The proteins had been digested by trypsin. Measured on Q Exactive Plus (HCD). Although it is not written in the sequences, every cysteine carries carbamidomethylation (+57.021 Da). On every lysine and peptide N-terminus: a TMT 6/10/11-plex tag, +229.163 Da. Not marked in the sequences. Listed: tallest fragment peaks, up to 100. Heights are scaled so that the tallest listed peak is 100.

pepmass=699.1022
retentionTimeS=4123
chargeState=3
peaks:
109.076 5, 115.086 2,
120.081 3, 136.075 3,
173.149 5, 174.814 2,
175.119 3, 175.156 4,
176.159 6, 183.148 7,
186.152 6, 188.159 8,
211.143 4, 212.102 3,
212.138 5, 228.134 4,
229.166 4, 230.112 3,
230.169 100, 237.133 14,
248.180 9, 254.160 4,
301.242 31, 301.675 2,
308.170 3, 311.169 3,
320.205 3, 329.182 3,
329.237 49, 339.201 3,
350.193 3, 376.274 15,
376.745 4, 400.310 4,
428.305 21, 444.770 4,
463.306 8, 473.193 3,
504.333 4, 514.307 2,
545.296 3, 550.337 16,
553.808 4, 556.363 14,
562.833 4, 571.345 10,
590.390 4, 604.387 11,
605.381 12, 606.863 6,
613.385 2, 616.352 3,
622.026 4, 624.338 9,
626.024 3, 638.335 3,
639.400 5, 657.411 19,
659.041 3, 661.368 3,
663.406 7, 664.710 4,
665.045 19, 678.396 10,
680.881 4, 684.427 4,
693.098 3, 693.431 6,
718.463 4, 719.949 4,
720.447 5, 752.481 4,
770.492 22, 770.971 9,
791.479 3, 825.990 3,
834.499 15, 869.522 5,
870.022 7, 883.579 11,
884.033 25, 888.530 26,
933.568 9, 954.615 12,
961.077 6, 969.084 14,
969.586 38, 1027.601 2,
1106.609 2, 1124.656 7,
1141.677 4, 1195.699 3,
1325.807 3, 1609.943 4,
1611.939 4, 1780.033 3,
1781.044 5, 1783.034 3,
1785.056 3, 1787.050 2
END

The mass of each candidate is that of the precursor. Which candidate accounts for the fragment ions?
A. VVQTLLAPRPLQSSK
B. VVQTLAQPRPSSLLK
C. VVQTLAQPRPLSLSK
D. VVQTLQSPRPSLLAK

(A)
Series b and y, matched ions: 23 for A, 12 for B, 13 for C and 11 for D.

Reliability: high
Assigned peaks:
183.148 int. PL-CO
211.143 int. PL
212.102 int. QT-H2O
228.134 int. VQ
230.112 int. QT
230.169 cleaved tag
254.160 int. PR
301.242 a1+
311.169 int. VQT-H2O
329.182 int. VQT
329.237 b1+
339.201 int. PLQ
376.274 y1+
400.310 a2+
428.305 b2+
444.770 y6++
463.306 y2+
514.307 y7-NH3++
550.337 y3+
556.363 b3+
562.833 y8-NH3++
571.345 y8++
604.387 b9++
606.863 y9++
639.400 b4-H2O+
657.411 b4+
661.368 y4-NH3+
663.406 y10++
678.396 y4+
693.098 p-H2O+++
693.431 p-NH3+++
719.949 y11++
720.447 y11++ 13C
752.481 b5-H2O+
770.492 b5+
791.479 y5+
825.990 y13-NH3++
834.499 y13++
883.579 b6+
884.033 y14++
888.530 y6+
954.615 b7+
1027.601 y7-NH3+
1124.656 y8-NH3+
1141.677 y8+
1195.699 y9-NH3+
1325.807 y10+